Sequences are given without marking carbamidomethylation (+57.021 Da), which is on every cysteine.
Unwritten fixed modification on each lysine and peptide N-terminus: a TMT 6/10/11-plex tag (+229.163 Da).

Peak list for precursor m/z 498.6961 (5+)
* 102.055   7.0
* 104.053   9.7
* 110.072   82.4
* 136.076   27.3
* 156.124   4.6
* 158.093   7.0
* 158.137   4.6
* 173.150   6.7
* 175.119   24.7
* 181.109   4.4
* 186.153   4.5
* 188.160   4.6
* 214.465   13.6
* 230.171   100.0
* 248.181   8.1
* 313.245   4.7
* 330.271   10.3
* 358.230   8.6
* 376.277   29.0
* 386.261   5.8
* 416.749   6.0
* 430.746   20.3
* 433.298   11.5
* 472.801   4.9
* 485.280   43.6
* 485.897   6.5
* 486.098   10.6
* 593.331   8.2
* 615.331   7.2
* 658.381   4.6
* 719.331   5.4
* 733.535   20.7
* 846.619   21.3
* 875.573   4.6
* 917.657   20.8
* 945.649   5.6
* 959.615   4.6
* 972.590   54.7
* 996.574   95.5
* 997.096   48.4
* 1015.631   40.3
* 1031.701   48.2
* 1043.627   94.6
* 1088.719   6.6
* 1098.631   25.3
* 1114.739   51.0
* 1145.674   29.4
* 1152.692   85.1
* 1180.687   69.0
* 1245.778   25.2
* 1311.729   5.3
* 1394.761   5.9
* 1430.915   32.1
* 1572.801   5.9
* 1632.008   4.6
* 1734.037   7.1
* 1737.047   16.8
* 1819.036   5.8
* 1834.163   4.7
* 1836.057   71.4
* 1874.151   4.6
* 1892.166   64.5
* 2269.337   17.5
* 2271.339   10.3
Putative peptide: QQEKAHMM(+15.99)NAIKK 80%; alternatively QQEKAHM(+15.99)MNAIKK 15%
Protein match: Probable rRNA-processing protein EBP2 (EBNA1BP2, Q99848)
Species: Homo sapiens
Observed mass: 2488.444 Da
Fragment annotation, taking the likeliest candidate: 376.28 is y1, 733.54 is y2, 846.62 is y3, 917.66 is y4, 1031.70 is y5, 358.23 is b1, 615.33 is b3, 972.59 is b4, 1043.63 is b5, 1180.69 is b6, 1311.73 is b7, 1572.80 is b9, 1114.74 is y6-CH4SO, 1245.78 is y7-CH4SO, 1394.76 is b8-CH4SO, 1015.63 is a5, 1152.69 is a6, 485.90 is p-CH4SO^5, 102.06 is imm E, 104.05 is imm M, 110.07 is imm H, 230.17 is cleaved tag, 486.10 is p-CH4SO^5 iso1

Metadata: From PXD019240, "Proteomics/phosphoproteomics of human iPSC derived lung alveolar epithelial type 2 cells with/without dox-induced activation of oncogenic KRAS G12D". This one is from Homo sapiens. Proteins were subjected to digestion with trypsin. Data acquired on Q Exactive HF-X. The peak lists were processed by MaxQuant, which moves fragments of known charge to their 1+ m/z.